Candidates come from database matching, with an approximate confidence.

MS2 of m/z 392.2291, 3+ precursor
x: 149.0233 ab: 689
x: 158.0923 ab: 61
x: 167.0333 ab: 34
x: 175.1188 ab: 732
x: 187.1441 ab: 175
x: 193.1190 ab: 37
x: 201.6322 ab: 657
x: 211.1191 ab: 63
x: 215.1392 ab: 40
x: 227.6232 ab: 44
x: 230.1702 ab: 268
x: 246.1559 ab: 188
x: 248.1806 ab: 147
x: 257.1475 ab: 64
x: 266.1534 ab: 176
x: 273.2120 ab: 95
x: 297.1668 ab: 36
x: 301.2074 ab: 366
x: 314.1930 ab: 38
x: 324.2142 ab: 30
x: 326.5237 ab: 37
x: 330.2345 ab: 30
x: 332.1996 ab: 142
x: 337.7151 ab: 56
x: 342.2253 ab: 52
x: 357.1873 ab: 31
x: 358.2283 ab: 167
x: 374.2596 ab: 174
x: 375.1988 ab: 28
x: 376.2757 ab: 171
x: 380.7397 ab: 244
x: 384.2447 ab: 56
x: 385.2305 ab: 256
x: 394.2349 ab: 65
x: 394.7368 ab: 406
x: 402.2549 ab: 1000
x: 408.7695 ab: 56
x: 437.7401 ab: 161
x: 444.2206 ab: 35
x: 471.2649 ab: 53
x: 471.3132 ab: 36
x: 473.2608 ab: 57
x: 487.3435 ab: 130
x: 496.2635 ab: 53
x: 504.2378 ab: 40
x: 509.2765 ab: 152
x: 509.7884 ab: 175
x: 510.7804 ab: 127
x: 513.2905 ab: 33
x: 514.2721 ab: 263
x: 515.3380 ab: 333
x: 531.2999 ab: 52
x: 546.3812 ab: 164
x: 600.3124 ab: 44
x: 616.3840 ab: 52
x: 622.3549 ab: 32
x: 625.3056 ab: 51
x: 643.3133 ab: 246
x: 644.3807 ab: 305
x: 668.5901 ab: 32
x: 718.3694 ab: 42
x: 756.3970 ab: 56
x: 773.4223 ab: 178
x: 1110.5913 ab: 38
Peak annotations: y(1) 175.1188, y(3)++ 201.6322, y(4) 531.2999, y(4)++ 266.1534, y(7)++ 437.7401, b(1) 301.2074, b(2) 402.2549, b(3) 515.3380, b(4) 644.3807, b(5) 773.4223, y(1)-NH3 158.0923, y(2)-NH3 314.1930, y(3)-NH3 385.2305, y(3)-NH3++ 193.1190, y(4)-H2O 513.2905, y(4)-NH3 514.2721, y(4)-H2O++ 257.1475, y(5)-NH3 643.3133, y(6)-NH3 756.3970, b(2)-H2O 384.2447, a(1) 273.2120, a(2) 374.2596, a(3) 487.3435, a(4) 616.3840, TL-CO internal 187.1441, TL internal 215.1392, EAR internal 357.1873, tag ion 230.1702
Possible sequences:
- (tmt)-ATLEEARR (99%)
Precursor error: -1.2 ppm
Cleavages seen: 6 of 7
Source protein: Puromycin-sensitive aminopeptidase (NPEPPS, P55786)
Location: 720-727
Protein's organism: Homo sapiens
Precursor neutral mass: 1173.665 Da
Order taken from the database: A6-R7

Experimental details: organism=Homo sapiens. Sample conditions: material: lung tissue; clinical group: never-smoker lung adenocarcinoma without EGFR or ALK alteration; extract: tryptic peptides, high-pH reversed-phase fraction, global proteome; fraction: 1. The protein sample was treated with trypsin for digestion. Instrument: Q Exactive, HCD.